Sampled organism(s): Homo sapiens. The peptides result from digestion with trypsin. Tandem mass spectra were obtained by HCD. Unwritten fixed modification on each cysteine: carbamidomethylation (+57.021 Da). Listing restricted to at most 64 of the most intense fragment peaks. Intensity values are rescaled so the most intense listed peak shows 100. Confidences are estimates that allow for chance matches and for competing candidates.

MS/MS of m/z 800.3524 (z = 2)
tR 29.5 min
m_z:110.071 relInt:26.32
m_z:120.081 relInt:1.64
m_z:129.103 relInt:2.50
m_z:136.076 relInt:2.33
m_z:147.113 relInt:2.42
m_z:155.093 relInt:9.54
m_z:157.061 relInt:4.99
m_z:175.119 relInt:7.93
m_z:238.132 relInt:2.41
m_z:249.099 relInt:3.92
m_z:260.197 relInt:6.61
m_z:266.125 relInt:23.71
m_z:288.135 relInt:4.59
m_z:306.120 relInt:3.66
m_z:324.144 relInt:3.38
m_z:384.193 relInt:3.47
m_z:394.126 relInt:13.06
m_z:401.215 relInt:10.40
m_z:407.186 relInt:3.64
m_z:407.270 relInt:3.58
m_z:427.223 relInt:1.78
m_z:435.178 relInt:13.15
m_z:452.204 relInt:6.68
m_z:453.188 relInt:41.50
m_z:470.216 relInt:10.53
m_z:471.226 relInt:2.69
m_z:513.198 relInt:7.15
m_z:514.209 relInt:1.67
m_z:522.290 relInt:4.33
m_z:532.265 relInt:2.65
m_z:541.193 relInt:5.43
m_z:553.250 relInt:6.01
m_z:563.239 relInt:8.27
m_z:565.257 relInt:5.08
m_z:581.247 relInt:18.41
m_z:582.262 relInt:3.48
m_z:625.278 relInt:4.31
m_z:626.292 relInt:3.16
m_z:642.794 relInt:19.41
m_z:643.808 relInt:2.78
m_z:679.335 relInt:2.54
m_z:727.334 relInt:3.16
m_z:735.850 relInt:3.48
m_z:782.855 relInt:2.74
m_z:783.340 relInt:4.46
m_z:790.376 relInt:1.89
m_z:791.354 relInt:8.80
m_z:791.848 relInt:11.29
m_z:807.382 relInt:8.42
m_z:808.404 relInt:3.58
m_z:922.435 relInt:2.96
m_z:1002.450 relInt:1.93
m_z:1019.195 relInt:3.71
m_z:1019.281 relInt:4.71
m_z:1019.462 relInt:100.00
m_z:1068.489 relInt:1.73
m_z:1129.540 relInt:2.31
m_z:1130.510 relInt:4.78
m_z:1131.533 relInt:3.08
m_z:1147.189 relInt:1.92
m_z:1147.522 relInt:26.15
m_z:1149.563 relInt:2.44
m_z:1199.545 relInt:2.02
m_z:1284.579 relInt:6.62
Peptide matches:
* EWHQPDQFMPER (99%)
Precursor error: -2.1 ppm
Protein's organism: Homo sapiens
Order not fixed by the main ion series: E1-W2, P5-D6, Q7-M9, P10-E11
Explained peaks: 110.071 [immonium H]; 120.081 [immonium F]; 175.119 [y1]; 238.132 [internal HQ-28]; 266.125 [internal HQ]; 288.135 [a2]; 324.144 [internal WH]; 401.215 [y3]; 435.178 [b3-18]; 452.204 [internal WHQ]; 453.188 [b3]; 553.250 [a4]; 563.239 [b4-18]; 565.257 [y9-18^2]; 581.247 [b4]; 642.794 [y10^2]; 791.354 [precursor-18^2]; 791.848 [precursor-17^2]; 807.382 [y6]; 1019.462 [y8]; 1147.522 [y9]; 1284.579 [y10]